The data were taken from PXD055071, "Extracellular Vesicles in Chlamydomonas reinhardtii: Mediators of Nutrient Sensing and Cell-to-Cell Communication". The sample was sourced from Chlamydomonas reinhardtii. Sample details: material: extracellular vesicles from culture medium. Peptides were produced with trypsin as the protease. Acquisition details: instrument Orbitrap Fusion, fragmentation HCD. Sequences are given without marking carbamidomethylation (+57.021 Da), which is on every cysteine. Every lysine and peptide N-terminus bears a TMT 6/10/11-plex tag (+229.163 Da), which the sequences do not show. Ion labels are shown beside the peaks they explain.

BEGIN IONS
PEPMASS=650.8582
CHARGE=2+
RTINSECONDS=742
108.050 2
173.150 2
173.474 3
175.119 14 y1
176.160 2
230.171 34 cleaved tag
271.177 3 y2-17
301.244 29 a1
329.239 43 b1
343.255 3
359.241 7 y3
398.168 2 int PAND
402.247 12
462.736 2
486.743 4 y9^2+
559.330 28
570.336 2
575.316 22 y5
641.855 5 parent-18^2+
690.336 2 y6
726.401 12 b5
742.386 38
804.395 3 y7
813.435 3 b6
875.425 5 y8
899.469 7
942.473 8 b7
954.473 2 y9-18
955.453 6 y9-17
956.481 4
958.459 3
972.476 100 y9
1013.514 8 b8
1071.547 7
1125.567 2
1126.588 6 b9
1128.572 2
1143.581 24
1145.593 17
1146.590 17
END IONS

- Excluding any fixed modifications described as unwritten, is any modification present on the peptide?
  None to report.

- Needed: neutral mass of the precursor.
  1299.702 Da, obtained as 2 × (m/z − 1.00728).

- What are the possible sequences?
  VPANDSEALR
Chance of being right: 0.99

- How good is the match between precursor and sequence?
  The calculated m/z comes out at 650.8566, for an error of +2.5 ppm.